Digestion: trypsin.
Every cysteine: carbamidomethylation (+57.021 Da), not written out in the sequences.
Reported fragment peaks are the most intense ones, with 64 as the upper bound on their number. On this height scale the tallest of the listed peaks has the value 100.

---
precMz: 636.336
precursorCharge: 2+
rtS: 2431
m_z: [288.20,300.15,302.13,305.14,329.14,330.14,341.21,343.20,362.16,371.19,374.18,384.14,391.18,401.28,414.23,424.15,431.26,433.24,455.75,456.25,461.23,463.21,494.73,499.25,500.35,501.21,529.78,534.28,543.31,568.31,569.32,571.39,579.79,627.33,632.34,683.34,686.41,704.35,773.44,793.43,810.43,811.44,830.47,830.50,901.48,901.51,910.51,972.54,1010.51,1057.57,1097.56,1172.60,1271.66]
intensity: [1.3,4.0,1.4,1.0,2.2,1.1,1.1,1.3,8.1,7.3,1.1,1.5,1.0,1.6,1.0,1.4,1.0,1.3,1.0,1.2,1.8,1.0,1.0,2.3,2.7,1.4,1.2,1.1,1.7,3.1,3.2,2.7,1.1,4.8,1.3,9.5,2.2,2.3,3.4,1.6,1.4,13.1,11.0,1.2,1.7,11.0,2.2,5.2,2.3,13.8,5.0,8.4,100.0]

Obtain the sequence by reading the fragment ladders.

Neutral precursor mass: 1270.657 Da, from m/z 636.336 at charge 2+.

Series: y; read from: C-terminus; start: water plus a proton (19.018):
y(n) 431.26: +412.24 = residues not identified by this step
y(n) 568.31: +137.05 = H
y(n) 683.34: +115.03 = D
y(n) 811.44: +128.10 = K
y(n) 910.51: +99.07 = V
y(n) 1057.57: +147.06 = F
y(n) 1172.60: +115.03 = D
Last y -> MH+ (whole peptide): 99.06 = V

b ions, from the N-terminus, starting at a proton (1.007):
b(n) 362.16: +361.15 = residues not identified by this step
b(n) 461.23: +99.07 = V
b(n) 704.35: +243.12 = maybe D + K, or G + W, or R + S; order not shown

Together the steps give VDFVKDH{412.24}, with each open stretch written as its mass.

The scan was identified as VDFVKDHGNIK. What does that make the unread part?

412.24: GNIK, 412.243 by calculation
Total: 1270.667 Da calculated, 1270.657 Da from the precursor.

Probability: 99%
Fragment assignments: 362.16 b3, 414.23 y4-NH3, 431.26 y4, 433.24 a4, 455.75 y8++, 461.23 b4, 568.31 y5, 627.33 prec-H2O++, 683.34 y6, 704.35 b6, 793.43 y7-H2O, 811.44 y7, 910.51 y8, 1057.57 y9, 1172.60 y10, 1271.66 prec